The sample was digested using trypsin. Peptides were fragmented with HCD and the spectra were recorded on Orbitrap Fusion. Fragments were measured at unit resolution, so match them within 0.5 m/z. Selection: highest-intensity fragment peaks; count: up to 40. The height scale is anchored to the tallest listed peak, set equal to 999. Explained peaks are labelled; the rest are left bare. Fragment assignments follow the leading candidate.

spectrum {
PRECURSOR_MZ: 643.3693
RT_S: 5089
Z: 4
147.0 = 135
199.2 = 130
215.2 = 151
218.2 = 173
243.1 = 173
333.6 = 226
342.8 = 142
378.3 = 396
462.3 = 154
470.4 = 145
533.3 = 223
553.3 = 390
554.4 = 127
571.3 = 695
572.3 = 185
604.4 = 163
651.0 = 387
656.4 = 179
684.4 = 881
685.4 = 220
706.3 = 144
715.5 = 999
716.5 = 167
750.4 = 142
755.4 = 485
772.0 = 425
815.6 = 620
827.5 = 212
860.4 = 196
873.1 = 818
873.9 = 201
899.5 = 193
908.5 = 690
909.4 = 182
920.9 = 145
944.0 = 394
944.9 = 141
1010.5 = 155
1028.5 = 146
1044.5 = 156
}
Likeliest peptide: no reliable match
Measured neutral mass: 2569.448 Da